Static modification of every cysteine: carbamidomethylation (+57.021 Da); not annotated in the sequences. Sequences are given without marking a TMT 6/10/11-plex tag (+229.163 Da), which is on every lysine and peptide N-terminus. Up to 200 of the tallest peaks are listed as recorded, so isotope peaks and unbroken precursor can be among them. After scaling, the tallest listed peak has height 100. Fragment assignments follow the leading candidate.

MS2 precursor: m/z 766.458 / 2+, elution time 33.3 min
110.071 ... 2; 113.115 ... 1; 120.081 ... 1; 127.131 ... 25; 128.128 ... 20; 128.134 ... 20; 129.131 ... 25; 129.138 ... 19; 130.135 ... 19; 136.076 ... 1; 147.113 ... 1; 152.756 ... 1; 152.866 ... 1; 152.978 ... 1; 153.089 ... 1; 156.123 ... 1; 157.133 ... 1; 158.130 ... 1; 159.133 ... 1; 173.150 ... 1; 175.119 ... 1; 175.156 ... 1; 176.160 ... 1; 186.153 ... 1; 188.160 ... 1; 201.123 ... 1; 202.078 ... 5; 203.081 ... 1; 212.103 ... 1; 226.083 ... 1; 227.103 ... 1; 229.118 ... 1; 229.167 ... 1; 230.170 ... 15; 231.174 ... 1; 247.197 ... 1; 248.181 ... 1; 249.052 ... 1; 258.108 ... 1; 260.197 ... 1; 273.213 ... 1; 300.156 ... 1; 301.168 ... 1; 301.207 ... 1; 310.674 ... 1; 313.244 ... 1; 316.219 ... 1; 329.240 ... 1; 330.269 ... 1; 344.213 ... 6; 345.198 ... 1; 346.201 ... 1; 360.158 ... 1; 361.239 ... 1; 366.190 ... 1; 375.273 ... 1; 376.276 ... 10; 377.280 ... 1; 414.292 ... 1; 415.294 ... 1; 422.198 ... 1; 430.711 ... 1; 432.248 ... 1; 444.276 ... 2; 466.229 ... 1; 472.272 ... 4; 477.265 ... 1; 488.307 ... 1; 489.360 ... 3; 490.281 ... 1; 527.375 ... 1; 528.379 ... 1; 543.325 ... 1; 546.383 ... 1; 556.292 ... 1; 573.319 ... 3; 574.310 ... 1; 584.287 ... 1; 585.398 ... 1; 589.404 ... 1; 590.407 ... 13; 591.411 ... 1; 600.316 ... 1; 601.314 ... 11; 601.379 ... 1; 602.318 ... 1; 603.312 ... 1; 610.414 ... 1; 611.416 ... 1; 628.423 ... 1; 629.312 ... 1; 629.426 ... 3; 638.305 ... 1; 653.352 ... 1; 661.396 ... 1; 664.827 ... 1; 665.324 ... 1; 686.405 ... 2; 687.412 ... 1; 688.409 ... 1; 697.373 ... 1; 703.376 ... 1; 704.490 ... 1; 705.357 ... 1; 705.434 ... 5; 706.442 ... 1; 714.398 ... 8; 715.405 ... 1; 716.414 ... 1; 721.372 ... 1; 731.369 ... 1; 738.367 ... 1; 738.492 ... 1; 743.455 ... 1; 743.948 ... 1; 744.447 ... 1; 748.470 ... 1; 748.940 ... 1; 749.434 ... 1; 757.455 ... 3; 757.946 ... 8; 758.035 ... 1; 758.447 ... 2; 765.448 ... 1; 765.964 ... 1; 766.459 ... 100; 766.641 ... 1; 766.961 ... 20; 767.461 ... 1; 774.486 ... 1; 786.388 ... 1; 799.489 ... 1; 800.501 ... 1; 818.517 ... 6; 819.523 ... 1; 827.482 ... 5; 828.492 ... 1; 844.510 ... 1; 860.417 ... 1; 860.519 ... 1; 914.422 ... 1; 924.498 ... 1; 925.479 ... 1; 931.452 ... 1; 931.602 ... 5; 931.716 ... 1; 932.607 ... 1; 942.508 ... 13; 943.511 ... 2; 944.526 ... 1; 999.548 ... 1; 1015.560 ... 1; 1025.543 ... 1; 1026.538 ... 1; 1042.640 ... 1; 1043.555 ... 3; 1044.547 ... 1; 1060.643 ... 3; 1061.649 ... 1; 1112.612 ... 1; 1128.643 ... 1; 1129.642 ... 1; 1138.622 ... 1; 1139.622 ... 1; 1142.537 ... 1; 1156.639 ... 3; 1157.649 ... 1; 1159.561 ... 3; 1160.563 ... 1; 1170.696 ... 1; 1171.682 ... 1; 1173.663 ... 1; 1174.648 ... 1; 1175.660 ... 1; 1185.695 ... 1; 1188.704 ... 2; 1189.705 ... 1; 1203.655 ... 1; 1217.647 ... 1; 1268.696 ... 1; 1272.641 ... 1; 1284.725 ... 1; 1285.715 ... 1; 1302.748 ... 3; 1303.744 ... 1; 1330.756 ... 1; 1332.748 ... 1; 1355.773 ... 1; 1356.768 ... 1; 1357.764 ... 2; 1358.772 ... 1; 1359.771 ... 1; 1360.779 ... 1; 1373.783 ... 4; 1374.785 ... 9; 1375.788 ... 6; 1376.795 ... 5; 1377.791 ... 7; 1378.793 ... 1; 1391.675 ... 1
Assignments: y1 +K (376.276), y2 +L (489.360), y3 +T (590.407), y4 +D (705.434), y5 +L (818.517), y6 +I (931.602), y7 +E (1060.643), y8 +Q (1188.704), b1 +N (344.213), b2 +Q (472.272), b3 +E (601.314), b4 +I (714.398), b5 +L (827.482), b6 +D (942.508), b7 +T (1043.555), b8 +L (1156.639), y7-H2O (1042.640), y8-H2O (1170.696), y8-NH3 (1171.682), b3-NH3 (584.287), b4-NH3 (697.373), b6-H2O (924.498), b6-NH3 (925.479), b7-H2O (1025.543), b8-H2O (1138.622), a1 (316.219), a2 (444.276), a3 (573.319), a4 (686.405), a5 (799.489), a7 (1015.560), a8 (1128.643), prec-H2O(2+) (757.455), prec-NH3(2+) (757.946), prec(2+) (766.459), internal LD-CO (201.123), internal LD (229.118), internal QE (258.108), cleaved tag (230.170), tag reporter (127.131), tag reporter (128.128), tag reporter (128.134), tag reporter (129.131), tag reporter (129.138), tag reporter (130.135), cleaved tag M+1 (231.174), y1 M+1 (377.280), y3 M+1 (591.411), b3 M+1 (602.318), a4 M+1 (687.412), y4 M+1 (706.442), b4 M+1 (715.405), b4 M+2 (716.414), prec-NH3(2+) M+1 (758.447), prec(2+) M+1 (766.961), prec(2+) M+2 (767.461), y5 M+1 (819.523), b5 M+1 (828.492), y6 M+1 (932.607), b6 M+1 (943.511), b7-H2O M+1 (1026.538), y7 M+1 (1061.649), a8 M+1 (1129.642), b8-H2O M+1 (1139.622), b8 M+1 (1157.649), y8 M+1 (1189.705)
Candidate: NQEILDTLK (secure)
Molecular formula: C62[13C]8H120N14[15N]2O21
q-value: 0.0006
Protein: Uncharacterized protein (EU348_06750, A0A411DKK0)
Residues: 12-20

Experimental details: Biological source: Chryseobacterium sp. P567. Recorded for this sample: strain: WX1; material: cells; time: 24 h; medium: doxycycline degradation medium. Digest: trypsin. Spectra were acquired by HCD fragmentation; the instrument was Orbitrap Exploris 480.